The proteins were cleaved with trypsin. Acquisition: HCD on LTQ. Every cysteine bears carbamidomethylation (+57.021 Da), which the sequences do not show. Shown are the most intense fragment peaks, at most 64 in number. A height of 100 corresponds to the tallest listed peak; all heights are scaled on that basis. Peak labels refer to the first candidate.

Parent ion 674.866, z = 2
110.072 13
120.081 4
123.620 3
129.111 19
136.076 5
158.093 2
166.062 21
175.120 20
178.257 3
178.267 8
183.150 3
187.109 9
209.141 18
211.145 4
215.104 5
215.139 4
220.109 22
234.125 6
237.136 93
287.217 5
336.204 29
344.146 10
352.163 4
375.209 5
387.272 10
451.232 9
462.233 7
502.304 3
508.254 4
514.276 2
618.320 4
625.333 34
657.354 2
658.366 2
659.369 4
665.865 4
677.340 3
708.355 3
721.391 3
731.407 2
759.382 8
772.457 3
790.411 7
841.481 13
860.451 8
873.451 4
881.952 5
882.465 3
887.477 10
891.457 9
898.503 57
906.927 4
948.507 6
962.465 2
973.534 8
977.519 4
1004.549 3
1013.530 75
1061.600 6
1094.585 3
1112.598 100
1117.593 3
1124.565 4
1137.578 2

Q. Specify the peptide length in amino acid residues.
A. The peptide is 12 residues long.

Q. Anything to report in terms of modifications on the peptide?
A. Modifications to report: none.

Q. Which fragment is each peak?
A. 110.072 = H immonium, 158.093 = y_1-NH3, 175.120 = y_1, 183.150 = int(PI-CO), 187.109 = int(VD-CO), 209.141 = a_2, 211.145 = int(PI), 215.104 = int(VD), 237.136 = b_2, 336.204 = b_3, 344.146 = int(EDV), 352.163 = int(HVD), 387.272 = y_3, 451.232 = b_4, 502.304 = y_4, 508.254 = b_5, 625.333 = y_11 2+, 665.865 = precursor-H2O 2+, 841.481 = y_7, 898.503 = y_8, 962.465 = b_9, 1013.530 = y_9, 1094.585 = y_10-H2O, 1112.598 = y_10

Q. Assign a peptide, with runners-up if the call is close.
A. VHVDGPIEDVIR (prob. 99%)

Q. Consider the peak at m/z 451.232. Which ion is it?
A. m/z 451.232, ion b_4, the first 4 residues (VHVD), charge 1+.

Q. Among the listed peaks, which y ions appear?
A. y1, y3, y4, y7, y8, y9, y10 and y11.

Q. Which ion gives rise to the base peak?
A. The peak at m/z 1112.598 comes from y_10, that is, the last 10 residues (VDGPIEDVIR), charge 1+.

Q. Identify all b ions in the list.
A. b2, b3, b4, b5 and b9.